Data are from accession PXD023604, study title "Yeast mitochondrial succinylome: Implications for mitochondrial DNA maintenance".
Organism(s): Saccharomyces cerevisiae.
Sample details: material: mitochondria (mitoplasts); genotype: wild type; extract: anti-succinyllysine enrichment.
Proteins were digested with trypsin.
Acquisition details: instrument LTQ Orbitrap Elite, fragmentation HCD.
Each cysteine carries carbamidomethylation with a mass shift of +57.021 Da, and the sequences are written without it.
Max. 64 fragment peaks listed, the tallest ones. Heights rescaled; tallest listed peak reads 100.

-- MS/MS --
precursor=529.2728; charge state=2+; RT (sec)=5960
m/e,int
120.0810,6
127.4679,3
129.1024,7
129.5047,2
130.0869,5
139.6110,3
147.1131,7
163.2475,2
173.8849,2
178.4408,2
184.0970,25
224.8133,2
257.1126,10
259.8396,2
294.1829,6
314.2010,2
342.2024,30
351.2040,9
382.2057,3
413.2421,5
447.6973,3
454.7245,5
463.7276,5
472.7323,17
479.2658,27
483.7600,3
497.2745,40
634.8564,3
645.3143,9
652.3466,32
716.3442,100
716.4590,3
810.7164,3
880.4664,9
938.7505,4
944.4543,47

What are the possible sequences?
IK(+100.02)AM(+15.99)FGFK [99%]

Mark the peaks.
Imm-F 120.0810 | y1-H2O 129.1024 | y1-NH3 130.0869 | y1 147.1131 | y2 294.1829 | b2 342.2024 | y3 351.2040 | b3 413.2421 | y7++ 472.7323 | p-CH4SO++ 497.2745 | y5 645.3143 | y6-CH4SO 652.3466 | y6 716.3442 | y7 944.4543

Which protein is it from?
ADP,ATP carrier protein 2 (PET9, P18239), residues 111 to 118.

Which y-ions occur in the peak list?
y1, y2, y3, y5, y6 and y7.

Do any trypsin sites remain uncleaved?
Zero missed sites.

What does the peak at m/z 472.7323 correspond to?
m/z 472.7323 is labelled y7++, which refers to the last 7 residues (KAMFGFK), charge 2+.